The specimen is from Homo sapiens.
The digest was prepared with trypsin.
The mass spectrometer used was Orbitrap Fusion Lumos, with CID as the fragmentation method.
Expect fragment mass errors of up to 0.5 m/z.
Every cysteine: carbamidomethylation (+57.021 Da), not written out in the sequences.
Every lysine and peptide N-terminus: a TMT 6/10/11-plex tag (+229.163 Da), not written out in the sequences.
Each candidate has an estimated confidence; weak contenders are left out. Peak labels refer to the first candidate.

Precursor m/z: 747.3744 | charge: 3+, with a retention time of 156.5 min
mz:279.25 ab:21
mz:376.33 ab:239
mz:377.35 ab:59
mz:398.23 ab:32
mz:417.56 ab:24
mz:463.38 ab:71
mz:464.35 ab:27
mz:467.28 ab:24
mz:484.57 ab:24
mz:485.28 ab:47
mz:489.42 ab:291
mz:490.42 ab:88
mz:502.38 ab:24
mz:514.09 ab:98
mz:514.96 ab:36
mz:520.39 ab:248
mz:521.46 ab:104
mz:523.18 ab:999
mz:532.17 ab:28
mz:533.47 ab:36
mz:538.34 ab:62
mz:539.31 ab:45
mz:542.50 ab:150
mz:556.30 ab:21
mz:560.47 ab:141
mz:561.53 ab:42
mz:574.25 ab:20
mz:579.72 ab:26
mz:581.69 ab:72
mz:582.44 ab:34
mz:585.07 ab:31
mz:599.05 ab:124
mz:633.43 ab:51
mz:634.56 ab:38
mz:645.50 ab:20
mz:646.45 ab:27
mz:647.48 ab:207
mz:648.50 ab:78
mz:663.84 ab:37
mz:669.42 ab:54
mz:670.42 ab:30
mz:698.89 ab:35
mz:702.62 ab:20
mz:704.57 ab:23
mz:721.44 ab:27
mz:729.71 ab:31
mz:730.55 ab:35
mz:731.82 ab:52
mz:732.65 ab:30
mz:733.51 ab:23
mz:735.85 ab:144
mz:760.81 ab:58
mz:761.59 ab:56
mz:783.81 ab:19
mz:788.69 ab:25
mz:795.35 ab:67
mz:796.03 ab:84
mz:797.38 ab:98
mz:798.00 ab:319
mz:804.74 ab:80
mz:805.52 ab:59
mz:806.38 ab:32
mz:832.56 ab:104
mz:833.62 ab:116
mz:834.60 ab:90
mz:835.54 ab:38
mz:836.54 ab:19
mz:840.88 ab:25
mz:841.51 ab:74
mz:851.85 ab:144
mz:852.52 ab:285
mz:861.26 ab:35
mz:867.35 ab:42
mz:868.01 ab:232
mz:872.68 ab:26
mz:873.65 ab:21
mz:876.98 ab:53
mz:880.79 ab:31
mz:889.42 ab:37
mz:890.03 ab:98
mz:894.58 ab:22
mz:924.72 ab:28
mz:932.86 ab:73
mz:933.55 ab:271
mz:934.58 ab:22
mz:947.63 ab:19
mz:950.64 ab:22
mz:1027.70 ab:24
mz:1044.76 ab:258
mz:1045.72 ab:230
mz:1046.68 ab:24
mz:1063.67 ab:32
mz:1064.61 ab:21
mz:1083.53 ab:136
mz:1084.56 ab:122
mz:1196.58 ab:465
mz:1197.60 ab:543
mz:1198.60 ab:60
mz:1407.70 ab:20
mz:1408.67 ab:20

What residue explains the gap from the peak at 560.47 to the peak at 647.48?
Here the gap is 87.01, a match for serine (S) with its residue mass of 87.03.

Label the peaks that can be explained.
376.33  y1
489.42  y2
560.47  y3
647.48  y4
833.62  y5
947.63  y6
1044.76  y7
523.18  y7²⁺
1083.53  b8
1196.58  b9
599.05  b9²⁺
1407.70  b11
797.38  b12²⁺
542.50  y3-H2O or b8²⁺
377.35  y1 13C
490.42  y2 13C
561.53  y3 13C
648.50  y4 13C
1408.67  b11 13C

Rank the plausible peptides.
EDGGGCYDIPNWSALK - 99%